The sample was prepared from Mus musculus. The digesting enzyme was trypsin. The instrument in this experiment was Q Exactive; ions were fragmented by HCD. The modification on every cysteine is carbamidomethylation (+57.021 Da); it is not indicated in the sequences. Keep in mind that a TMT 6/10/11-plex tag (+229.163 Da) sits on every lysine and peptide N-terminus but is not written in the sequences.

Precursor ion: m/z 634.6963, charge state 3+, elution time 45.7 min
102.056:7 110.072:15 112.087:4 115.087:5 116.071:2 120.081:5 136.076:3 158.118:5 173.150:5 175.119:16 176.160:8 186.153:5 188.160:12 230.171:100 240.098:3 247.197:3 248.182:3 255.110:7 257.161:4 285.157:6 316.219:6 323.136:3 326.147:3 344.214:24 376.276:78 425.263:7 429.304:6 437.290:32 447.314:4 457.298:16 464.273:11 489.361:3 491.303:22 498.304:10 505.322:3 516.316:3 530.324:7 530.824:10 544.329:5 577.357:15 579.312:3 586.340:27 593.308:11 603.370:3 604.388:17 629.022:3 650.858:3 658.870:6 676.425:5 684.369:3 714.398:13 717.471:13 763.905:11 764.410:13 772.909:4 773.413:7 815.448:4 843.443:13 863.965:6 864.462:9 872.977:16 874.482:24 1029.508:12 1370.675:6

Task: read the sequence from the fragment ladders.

The precursor, m/z 634.6963 with charge state 3+, has neutral mass 1901.067 Da.

y series, reading in from the C-terminus, initial value water plus a proton (19.018):
y1 376.276: +357.258 = K(+229.16)
y2 491.303: +115.027 = D
y3 604.388: +113.085 = L/I
y4 717.471: +113.083 = L/I
MH+ - last y ion: 1184.60 = a stretch that the mass alone does not identify

From the N-terminus, the b series, with one proton (1.007) as its origin:
b1 344.214: +343.207 = N with the terminal +229.16
b2 457.298: +113.084 = L/I
b3 586.340: +129.042 = E
b4 714.398: +128.058 = Q
b5 843.443: +129.045 = E
b 1029.508: +186.065 = a gap that could be W, or A + D, or E + G

b 1029.508 plus y 717.471 differs from the neutral mass plus two protons by 156.10 = R

Putting the steps together: NLEQE[186.065]RLLDK. This is not a full sequence. Read L as L or I.

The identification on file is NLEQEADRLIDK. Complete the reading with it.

Gap 186.065 -> AD (186.064)
The whole peptide comes to 1901.062 Da, against 1901.067 measured.

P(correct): 99%
Peak assignments: 376.28 y1, 491.30 y2, 604.39 y3, 717.47 y4, 437.29 y5 2+, 530.32 y7 2+, 658.87 y9 2+, 344.21 b1, 457.30 b2, 586.34 b3, 714.40 b4, 843.44 b5, 1029.51 b7, 593.31 b8 2+, 763.91 b11 2+, 316.22 a1, 429.30 a2, 815.45 a5, 629.02 parent-NH3 3+, 498.30 internal DRLI, 102.06 imm E, 112.09 imm R-NH3, 230.17 whole tag, 764.41 b11 2+ isotope